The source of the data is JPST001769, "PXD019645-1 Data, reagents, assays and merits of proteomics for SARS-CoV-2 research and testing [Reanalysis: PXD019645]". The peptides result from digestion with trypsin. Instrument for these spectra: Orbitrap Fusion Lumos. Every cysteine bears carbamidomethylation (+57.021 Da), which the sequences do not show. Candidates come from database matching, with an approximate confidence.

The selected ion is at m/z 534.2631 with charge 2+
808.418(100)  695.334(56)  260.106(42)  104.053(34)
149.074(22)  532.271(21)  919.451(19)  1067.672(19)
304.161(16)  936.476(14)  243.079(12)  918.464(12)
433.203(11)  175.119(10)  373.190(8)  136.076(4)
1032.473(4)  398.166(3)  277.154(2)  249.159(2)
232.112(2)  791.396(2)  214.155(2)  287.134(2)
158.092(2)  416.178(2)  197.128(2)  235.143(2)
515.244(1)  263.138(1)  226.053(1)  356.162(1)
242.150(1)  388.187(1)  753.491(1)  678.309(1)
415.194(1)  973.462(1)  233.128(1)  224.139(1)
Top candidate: MQLYVEER
Est. probability: 0.99
Formula: C46H74N12O15S; Mass error: -0.1 ppm; Matched intensity: 87%; Order not shown by the fragments: none
Matched peaks: 175.119 (y1+), 304.161 (y2+), 433.203 (y3+), 532.271 (y4+), 695.334 (y5+), 808.418 (y6+), 936.476 (y7+), 260.106 (b2+), 373.190 (b3+), 158.092 (y1-NH3+), 287.134 (y2-NH3+), 415.194 (y3-H2O+), 416.178 (y3-NH3+), 515.244 (y4-NH3+), 678.309 (y5-NH3+), 791.396 (y6-NH3+), 918.464 (y7-H2O+), 919.451 (y7-NH3+), 243.079 (b2-NH3+), 356.162 (b3-NH3+), 232.112 (a2+), 214.155 (int. QL-CO), 235.143 (int. YV-CO), 242.150 (int. QL), 249.159 (int. LY-CO), 263.138 (int. YV), 277.154 (int. LY), 104.053 (imm(M)), 136.076 (imm(Y))